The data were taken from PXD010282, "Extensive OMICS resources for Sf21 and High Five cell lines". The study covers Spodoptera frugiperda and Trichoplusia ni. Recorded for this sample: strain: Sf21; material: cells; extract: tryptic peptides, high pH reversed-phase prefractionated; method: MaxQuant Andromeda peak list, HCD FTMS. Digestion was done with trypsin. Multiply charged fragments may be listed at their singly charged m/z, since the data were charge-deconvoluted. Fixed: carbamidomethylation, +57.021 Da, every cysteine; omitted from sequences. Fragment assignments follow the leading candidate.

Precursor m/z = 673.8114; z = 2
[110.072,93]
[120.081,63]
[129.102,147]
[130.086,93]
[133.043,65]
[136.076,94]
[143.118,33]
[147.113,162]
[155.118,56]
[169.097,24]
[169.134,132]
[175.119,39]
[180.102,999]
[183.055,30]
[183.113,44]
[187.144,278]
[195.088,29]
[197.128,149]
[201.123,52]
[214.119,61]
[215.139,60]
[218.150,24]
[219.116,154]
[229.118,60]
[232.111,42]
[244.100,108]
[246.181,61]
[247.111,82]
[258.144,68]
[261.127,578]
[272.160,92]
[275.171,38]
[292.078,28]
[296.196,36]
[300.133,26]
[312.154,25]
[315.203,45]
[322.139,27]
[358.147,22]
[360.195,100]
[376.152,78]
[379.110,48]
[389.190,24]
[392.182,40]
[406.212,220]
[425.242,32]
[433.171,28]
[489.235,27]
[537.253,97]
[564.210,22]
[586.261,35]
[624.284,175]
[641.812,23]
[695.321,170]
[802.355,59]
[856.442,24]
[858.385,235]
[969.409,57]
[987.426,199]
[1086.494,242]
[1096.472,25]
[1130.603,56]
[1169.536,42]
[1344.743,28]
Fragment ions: 129.102 [y1-H2O]; 130.086 [y1-NH3]; 133.043 [immonium C(cam)]; 136.076 [immonium Y]; 147.113 [y1]; 197.128 [b2-CH4SO]; 201.123 [int VE-CO]; 219.116 [int M[Oxidation]V-CO]; 229.118 [int VE]; 246.181 [y2]; 247.111 [int M[Oxidation]V]; 261.127 [b2]; 292.078 [int MC]; 296.196 [b3-CH4SO]; 322.139 [int YAS]; 360.195 [b3]; 376.152 [int M[Oxidation]VE]; 379.110 [int SMC]; 392.182 [int VEY]; 406.212 [y3]; 425.242 [b4-CH4SO]; 489.235 [b4]; 537.253 [y4]; 624.284 [y5]; 641.812 [parent-CH4SO 2+]; 695.321 [y6]; 858.385 [y7]; 969.409 [y8-H2O]; 987.426 [y8]; 1086.494 [y9]; 1169.536 [y10-CH4SO]
First choice: IM[Oxidation]VEYASMCVK (firm)
Monoisotopic mass: 1345.6080 Da
Precursor error: +0.2 ppm
Explained intensity: 57%
Bond coverage: 9 of 10
Order not fixed by the main ion series: I1-M2